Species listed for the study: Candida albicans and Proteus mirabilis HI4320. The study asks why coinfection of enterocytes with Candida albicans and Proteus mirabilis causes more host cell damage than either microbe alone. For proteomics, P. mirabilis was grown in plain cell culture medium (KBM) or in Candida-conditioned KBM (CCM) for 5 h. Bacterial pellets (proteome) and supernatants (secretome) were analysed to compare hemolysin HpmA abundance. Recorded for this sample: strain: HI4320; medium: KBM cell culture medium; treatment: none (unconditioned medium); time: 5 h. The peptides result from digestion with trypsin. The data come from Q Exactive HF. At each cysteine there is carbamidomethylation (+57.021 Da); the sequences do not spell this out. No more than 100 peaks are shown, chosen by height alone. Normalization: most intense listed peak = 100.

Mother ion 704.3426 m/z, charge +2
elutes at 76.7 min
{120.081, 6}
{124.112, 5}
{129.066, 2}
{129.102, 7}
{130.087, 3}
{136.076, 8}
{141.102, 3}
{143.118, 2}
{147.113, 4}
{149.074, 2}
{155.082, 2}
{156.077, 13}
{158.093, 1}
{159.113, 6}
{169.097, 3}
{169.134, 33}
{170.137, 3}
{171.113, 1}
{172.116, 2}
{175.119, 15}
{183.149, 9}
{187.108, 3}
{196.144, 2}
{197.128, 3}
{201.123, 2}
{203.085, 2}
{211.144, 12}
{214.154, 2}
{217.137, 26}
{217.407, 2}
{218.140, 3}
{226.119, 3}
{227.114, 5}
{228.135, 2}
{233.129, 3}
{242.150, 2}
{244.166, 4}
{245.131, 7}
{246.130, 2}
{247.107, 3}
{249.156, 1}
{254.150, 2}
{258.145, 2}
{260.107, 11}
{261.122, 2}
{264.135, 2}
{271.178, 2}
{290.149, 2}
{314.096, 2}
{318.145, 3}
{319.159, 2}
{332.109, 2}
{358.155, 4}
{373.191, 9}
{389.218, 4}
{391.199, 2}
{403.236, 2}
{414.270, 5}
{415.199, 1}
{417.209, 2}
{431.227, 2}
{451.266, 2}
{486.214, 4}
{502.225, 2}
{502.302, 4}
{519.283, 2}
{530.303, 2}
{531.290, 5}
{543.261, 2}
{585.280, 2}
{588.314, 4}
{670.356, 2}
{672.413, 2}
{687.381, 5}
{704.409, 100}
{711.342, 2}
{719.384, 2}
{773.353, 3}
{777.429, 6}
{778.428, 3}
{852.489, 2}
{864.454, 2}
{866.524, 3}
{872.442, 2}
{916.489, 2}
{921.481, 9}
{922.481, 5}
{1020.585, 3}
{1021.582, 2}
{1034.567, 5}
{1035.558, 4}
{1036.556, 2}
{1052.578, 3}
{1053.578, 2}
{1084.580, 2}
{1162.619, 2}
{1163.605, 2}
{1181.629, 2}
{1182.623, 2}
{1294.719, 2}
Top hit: LMQYVSTVGAMAH
P(correct): 95%
Mods: none; Calculated mass: 1406.6686 Da; Precursor error: +1.4 ppm; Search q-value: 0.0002; Source protein: Type VI secretion system contractile sheath large subunit (PMI0748, B4ET60); Residues: 181-193; Measured neutral mass: 1406.671 Da; Termini: one end was not made by the enzyme
Peaks accounted for: Imm-Y = 136.076; y1 = 156.077; a2 = 217.137; a2 M+1 = 218.140; y2 = 227.114; internal VGA = 228.135; b2 = 245.131; internal TVG = 258.145; internal GAM = 260.107; y3 = 358.155; b3 = 373.191; internal QYV = 391.199; y5 = 486.214; y6 = 585.280